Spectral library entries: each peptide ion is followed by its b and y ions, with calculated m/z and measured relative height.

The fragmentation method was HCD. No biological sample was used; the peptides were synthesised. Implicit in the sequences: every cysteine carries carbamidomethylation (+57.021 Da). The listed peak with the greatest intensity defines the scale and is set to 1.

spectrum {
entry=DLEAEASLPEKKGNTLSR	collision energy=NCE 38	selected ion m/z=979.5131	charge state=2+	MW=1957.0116
# m/e,Rel. Int.,Ion
175.119,0.111,y1
229.118,0.531,b2
262.151,0.046,y2
358.161,0.538,b3
375.235,0.046,y3
429.198,0.264,b4
476.283,0.052,y4
516.793,0.013,y9^2+
558.241,0.108,b5
565.320,0.209,y10^2+
590.326,0.041,y5
621.862,0.034,y11^2+
629.278,0.045,b6
647.347,0.297,y6
665.378,0.016,y12^2+
700.896,0.041,y13^2+
716.310,0.027,b7
765.418,0.016,y14^2+
775.442,0.211,y7
800.936,0.020,y15^2+
865.458,0.007,y16^2+
903.537,0.220,y8
922.000,0.007,y17^2+
1032.580,0.082,y9
1129.632,1.000,y10
1242.716,0.106,y11
1329.749,0.130,y12
1400.786,0.070,y13
}

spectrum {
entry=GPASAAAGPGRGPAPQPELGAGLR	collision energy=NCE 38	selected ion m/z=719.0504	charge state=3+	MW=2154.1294
# m/e,Rel. Int.,Ion
155.081,0.778,b2
175.119,0.405,y1
226.119,0.588,b3
313.151,0.148,b4
345.224,0.063,y3
384.188,0.088,b5
406.735,0.041,y8^2+
416.262,0.030,y4
455.225,0.047,b6
473.283,0.123,y5
586.367,0.319,y6
709.897,0.045,y14^2+
715.410,0.069,y7
720.871,0.140,b17^2+
786.934,0.340,y16^2+
812.462,0.630,y8
815.445,1.000,y17^2+
841.934,0.041,b19^2+
850.963,0.894,y18^2+
886.482,0.997,y19^2+
893.459,0.063,b11
922.000,0.537,y20^2+
950.480,0.032,b12
965.516,0.594,y21^2+
1001.035,0.329,y22^2+
1037.574,0.241,y10
1118.570,0.093,b14
1205.664,0.106,y12
1262.685,0.266,y13
}

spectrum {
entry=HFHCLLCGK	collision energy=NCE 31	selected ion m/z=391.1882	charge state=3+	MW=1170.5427
# m/e,Rel. Int.,Ion
147.113,0.294,y1
204.134,0.451,y2
211.600,0.227,b3^2+
239.128,0.026,y4^2+
285.135,0.508,b2
291.616,0.610,b4^2+
348.158,0.231,b5^2+
364.165,1.000,y3
375.685,0.024,y6^2+
404.700,0.096,b6^2+
422.194,0.304,b3
444.215,0.137,y7^2+
477.249,0.842,y4
582.224,0.250,b4
590.333,0.247,y5
695.308,0.148,b5
750.364,0.229,y6
808.392,0.074,b6
}

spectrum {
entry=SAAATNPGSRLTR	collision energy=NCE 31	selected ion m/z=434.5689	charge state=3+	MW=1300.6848
# m/e,Rel. Int.,Ion
159.076,0.268,b2
175.119,0.096,y1
230.114,0.085,b3
393.733,0.173,y7^2+
450.754,0.079,y8^2+
501.278,0.372,y9^2+
536.797,0.498,y10^2+
572.315,1.000,y11^2+
607.834,0.074,y12^2+
786.458,0.015,y7
}

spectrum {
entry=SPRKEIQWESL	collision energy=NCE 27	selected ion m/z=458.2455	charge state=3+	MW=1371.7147
# m/e,Rel. Int.,Ion
132.102,0.874,y1
185.092,0.016,b2
219.134,0.396,y2
341.193,0.027,b3
356.211,0.026,b6^2+
420.240,0.110,b7^2+
513.280,0.286,b8^2+
577.801,0.629,b9^2+
598.331,0.125,b5
621.317,1.000,b10^2+
711.415,0.079,b6
839.473,0.151,b7
}

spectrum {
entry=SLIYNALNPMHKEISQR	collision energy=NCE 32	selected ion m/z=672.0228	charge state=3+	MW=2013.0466
# m/e,Rel. Int.,Ion
175.119,0.093,y1
201.123,0.841,b2
303.178,0.020,y2
314.207,0.256,b3
380.719,0.017,y6^2+
390.210,0.100,y3
449.249,0.118,y7^2+
477.271,0.017,b4
503.294,0.109,y4
514.769,0.029,y8^2+
563.295,0.475,y9^2+
620.317,0.331,y10^2+
632.336,0.172,y5
662.351,0.025,b6
676.859,0.261,y11^2+
712.377,0.359,y12^2+
760.431,0.216,y6
769.399,0.654,y13^2+
850.930,1.000,y14^2+
897.490,0.193,y7
907.473,0.368,y15^2+
1028.531,0.060,y8
1125.583,0.487,y9
1239.626,0.170,y10
1352.710,0.042,y11
1423.747,0.013,y12
}

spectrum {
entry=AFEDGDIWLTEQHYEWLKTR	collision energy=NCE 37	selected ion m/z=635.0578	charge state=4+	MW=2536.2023
# m/e,Rel. Int.,Ion
175.119,0.334,y1
219.113,0.520,b2
235.147,0.062,y5^3+
276.167,0.165,y2
404.262,0.348,y3
517.346,0.195,y4
566.799,0.353,y8^2+
630.828,0.126,y9^2+
695.349,0.202,y10^2+
703.425,0.374,y5
745.873,1.000,y11^2+
802.415,0.654,y12^2+
832.468,0.505,y6
895.455,0.367,y13^2+
995.531,0.706,y7
1132.590,0.393,y8
1389.691,0.136,y10
}

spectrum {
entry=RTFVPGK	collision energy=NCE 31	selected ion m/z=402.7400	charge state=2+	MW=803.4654
# m/e,Rel. Int.,Ion
147.113,0.333,y1
204.134,0.257,y2
258.156,0.030,b2
301.187,0.631,y3
400.255,0.018,y4
405.224,0.323,b3
504.293,1.000,b4
601.346,0.049,b5
658.367,0.258,b6
}

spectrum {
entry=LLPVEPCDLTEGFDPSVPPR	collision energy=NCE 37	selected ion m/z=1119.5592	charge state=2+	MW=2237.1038
# m/e,Rel. Int.,Ion
175.119,0.066,y1
227.175,0.040,b2
272.172,0.026,y2
324.228,0.025,b3
369.224,0.312,y3
468.293,0.019,y4
652.378,1.000,y6
767.405,0.019,y7
914.473,0.010,y8
971.495,0.063,y9
1100.537,0.037,y10
1201.585,0.061,y11
1314.669,0.038,y12
1429.696,0.022,y13
1589.726,0.009,y14
1686.779,0.066,y15
}

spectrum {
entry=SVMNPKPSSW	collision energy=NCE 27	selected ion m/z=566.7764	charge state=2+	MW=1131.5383
# m/e,Rel. Int.,Ion
187.108,0.582,b2
205.097,0.976,y1
292.129,0.146,y2
318.148,0.142,b3
351.184,0.080,y6^2+
379.161,0.014,y3
408.206,0.045,y7^2+
432.191,0.097,b4
473.726,0.075,y8^2+
476.214,0.362,y4
523.260,0.009,y9^2+
529.244,0.009,b5
604.309,0.111,y5
657.339,0.008,b6
701.362,1.000,y6
754.392,0.008,b7
815.405,0.273,y7
841.424,0.029,b8
946.445,0.321,y8
}

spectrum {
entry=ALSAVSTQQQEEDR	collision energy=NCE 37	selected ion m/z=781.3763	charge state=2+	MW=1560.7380
# m/e,Rel. Int.,Ion
175.119,0.373,y1
185.128,0.396,b2
272.160,0.263,b3
290.146,0.164,y2
343.198,0.134,b4
419.188,0.128,y3
442.266,0.036,b5
466.707,0.005,y7^2+
517.231,0.004,y8^2+
529.298,0.009,b6
548.231,0.113,y4
560.747,0.004,y9^2+
676.290,0.142,y5
804.348,0.185,y6
932.407,0.176,y7
1033.454,0.289,y8
1120.487,1.000,y9
1219.555,0.268,y10
1290.592,0.081,y11
1377.624,0.147,y12
}

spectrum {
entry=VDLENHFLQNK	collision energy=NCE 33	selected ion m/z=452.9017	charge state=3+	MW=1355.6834
# m/e,Rel. Int.,Ion
131.081,0.119,y2^2+
147.113,1.000,y1
215.103,0.488,b2
261.156,0.763,y2
389.214,0.257,y3
393.716,0.157,y6^2+
450.738,0.327,y7^2+
502.298,0.386,y4
515.259,0.215,y8^2+
571.801,0.599,y9^2+
629.315,0.989,y10^2+
649.367,0.581,y5
786.426,0.368,y6
900.469,0.374,y7
1029.511,0.193,y8
}

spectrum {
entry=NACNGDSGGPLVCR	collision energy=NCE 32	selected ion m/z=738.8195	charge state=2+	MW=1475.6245
# m/e,Rel. Int.,Ion
175.119,0.392,y1
186.087,0.224,b2
335.150,0.895,y2
346.118,0.392,b3
434.218,0.473,y3
644.355,0.438,y5
701.376,0.350,y6
758.398,0.827,y7
845.430,0.947,y8
960.457,0.435,y9
1017.478,1.000,y10
1131.521,0.724,y11
1291.552,0.258,y12
}